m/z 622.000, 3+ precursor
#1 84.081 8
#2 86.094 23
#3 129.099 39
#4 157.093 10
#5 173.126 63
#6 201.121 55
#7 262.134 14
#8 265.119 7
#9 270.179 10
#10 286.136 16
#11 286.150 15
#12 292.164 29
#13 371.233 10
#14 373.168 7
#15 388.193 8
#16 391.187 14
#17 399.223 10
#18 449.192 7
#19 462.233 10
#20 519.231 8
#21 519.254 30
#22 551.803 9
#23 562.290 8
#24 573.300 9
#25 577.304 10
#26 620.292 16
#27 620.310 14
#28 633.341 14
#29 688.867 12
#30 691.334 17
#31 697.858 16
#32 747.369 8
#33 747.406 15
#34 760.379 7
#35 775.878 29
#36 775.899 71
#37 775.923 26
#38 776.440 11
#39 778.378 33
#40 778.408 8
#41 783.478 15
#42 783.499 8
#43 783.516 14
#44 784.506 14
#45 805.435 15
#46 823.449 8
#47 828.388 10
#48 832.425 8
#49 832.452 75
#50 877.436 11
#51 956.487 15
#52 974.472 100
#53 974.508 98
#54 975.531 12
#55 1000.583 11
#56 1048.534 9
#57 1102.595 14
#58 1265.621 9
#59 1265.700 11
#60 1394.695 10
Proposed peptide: SLIGVEYKPVSATGAEDK
Estimated probability: 0.99
Other candidates: none
Molecular formula: C82H134N20O29 | Intensity explained: 37% | Backbone bonds with an ion: 12 of 17 | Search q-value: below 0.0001 | Taxon: Homo sapiens | Residues the ladder does not order: S1-L2, V10-S11, G14-A15, E16-K18
Ion assignments: 391.187: y3 +EDK; 519.231: y5 +GA; 620.292: y6 +T; 691.334: y7 +A; 877.436: y9 +VS; 974.472: y10 +P; 1102.595: y11 +K; 1265.621: y12 +Y; 1394.695: y13 +E; 747.369: y14++ +V; 775.878: y15++ +G; 832.425: y16++ +I; 201.121: b2 +SL; 371.233: b4 +IG; 373.168: y3-H2O; 956.487: y10-H2O; 173.126: a2; 270.179: int IGV; 399.223: int IGVE; 84.081: imm(K-NH3); 86.094: imm(L/I)

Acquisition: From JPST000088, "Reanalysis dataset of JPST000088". The sample under study is from Homo sapiens. Human dermal fibroblast proteome digested, analysed without prefractionation on a two-meter-long monolithic silica C18 capillary column coupled to a TripleTOF 5600; searched with ProteinPilot, X!Tandem and Comet at 1% FDR. The digest was prepared with trypsin. MS used: TripleTOF 5600.